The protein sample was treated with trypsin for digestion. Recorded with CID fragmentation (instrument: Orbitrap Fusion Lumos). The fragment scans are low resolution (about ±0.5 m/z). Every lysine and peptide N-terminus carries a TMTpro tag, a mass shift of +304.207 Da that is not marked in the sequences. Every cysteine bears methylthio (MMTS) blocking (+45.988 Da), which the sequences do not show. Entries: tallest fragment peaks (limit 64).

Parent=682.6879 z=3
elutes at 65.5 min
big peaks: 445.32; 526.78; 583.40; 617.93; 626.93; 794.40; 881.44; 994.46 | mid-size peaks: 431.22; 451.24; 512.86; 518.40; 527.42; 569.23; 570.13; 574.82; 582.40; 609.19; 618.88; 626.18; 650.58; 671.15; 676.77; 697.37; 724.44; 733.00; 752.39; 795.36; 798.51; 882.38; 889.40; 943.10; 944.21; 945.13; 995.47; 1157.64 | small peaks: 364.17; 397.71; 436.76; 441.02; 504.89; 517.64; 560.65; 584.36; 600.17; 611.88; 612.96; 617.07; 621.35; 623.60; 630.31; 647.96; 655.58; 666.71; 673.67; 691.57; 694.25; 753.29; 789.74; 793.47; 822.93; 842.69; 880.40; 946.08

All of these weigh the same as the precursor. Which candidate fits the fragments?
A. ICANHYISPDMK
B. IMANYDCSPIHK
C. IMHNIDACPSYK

The answer is A, ICANHYISPDMK. Matched b and y ions by option: 18 for A, 4 for B and 4 for C.

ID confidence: 99%
Assignments: 397.71 y4(2+); 445.32 b5(2+); 451.24 y1; 526.78 b6(2+); 582.40 y2; 583.40 b7(2+); 617.93 b8-H2O(2+); 626.93 b8(2+); 647.96 y8(2+); 676.77 parent-H2O(3+); 697.37 y3; 733.00 b10(2+); 752.39 b4; 753.29 b4+i; 794.40 y4; 795.36 y4+i; 798.51 b11(2+); 881.44 y5; 882.38 y5+i; 889.40 b5; 994.46 y6; 995.47 y6+i; 1157.64 y7